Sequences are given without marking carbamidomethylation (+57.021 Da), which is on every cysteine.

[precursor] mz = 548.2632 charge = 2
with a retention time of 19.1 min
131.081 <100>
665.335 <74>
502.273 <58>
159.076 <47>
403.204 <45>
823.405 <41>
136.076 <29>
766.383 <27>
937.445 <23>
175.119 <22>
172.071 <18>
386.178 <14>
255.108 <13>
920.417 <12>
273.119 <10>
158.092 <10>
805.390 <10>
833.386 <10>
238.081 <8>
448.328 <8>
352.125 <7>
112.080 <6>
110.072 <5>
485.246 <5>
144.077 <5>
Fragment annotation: a2 131.081, y5 665.335, y4 502.273, b2 159.076, y3 403.204, y7 823.405, Y immonium 136.076, y6 766.383, y8 937.445, y1 175.119, NG internal 172.071, y3-NH3 386.178, b3-H2O 255.108, y8-NH3 920.417, b3 273.119, y1-NH3 158.092, y7-H2O 805.390, y4-NH3 485.246, NG-CO internal 144.077
Leading candidate: SANGTYVNNR
Reliability: 0.99
Other contenders: n/a
Calculated mass: 1094.5105 Da
Precursor mass error: +1.2 ppm
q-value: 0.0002
Source protein: FHA domain containing protein (Synpcc7942_0565, Q31QS2)
Residues: 158-167
Precursor neutral mass: 1094.512 Da
Order taken from the database: S1-A2

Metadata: The specimen is from Synechococcus elongatus PCC 7942 = FACHB-805. Experimental condition: strain: PCC 7942; material: isolated thylakoid membranes; genotype: wild type; medium: BG11; treatment: growth light (40 µmol photons m-2 s-1); time: 14 days. The protease used was trypsin. Source instrument: Q Exactive.